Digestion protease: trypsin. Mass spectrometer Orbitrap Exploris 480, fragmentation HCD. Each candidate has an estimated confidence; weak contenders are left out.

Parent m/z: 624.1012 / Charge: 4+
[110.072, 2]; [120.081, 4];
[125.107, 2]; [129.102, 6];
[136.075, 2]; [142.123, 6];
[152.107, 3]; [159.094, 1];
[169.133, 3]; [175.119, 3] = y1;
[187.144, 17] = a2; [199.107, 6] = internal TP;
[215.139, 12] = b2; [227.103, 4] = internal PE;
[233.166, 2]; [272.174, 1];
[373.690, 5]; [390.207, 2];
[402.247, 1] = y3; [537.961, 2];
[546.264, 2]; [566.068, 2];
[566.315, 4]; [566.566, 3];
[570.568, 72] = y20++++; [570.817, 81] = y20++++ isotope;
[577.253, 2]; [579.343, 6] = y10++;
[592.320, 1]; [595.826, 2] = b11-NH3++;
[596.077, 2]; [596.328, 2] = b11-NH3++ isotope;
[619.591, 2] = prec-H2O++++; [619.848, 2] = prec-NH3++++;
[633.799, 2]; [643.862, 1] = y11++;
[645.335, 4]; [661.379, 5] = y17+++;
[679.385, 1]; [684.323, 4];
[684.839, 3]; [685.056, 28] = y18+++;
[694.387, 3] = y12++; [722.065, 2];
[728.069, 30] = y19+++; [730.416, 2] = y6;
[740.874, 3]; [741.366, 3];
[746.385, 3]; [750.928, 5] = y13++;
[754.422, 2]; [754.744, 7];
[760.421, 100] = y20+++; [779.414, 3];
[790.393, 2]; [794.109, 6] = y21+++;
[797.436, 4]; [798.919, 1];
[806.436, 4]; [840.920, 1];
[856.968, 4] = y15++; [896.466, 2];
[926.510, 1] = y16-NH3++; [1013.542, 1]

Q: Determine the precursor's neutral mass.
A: 2492.376 Da, i.e. (m/z − 1.00728) × 4.

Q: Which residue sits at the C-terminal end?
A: R, that is, arginine.

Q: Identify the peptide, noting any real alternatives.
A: LTPEAIRPDITEAISRAKENIR
How sure: very high, 99%